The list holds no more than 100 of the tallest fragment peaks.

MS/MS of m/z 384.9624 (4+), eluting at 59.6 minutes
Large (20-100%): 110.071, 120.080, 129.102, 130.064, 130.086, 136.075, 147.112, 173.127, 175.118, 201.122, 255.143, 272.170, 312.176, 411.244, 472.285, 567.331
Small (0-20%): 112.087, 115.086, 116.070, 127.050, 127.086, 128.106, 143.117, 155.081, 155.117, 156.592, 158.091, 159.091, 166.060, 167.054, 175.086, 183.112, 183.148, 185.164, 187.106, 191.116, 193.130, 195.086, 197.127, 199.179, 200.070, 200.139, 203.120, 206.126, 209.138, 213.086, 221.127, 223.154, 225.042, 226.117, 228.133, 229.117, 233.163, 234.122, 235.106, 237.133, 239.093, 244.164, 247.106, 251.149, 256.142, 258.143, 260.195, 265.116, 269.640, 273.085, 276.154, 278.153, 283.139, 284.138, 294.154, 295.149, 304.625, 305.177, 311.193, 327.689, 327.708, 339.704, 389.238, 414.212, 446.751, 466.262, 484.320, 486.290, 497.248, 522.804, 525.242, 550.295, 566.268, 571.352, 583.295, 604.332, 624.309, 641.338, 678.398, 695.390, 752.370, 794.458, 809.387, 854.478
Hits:
  TVEYLHVQGVVHR	0.99
Mods: none
Monoisotopic mass: 1535.8209 Da
Intensity explained: 35%
Taxon: Sparus aurata
Observed mass: 1535.820 Da
Matched peaks:
- y1, 175.118
- y2, 312.176
- y2++, 156.592
- y3, 411.244
- y3++, 206.126
- y5, 567.331
- y6, 695.390
- y7, 794.458
- y8++, 466.262
- y9++, 522.804
- y10++, 604.332
- b2, 201.122
- y1-NH3, 158.091
- y2-NH3, 295.149
- b2-H2O, 183.112
- a2, 173.127
- internal YLH, 414.212
- Imm-H, 110.071
- Imm-R-NH3, 112.087
- Imm-Y, 136.075

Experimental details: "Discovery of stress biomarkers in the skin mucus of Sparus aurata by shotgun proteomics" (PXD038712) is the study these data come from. The analysed material came from Sparus aurata. Sample conditions: material: skin mucus; treatment: hypoxia. The proteins underwent trypsin digestion. Recorded on Q Exactive.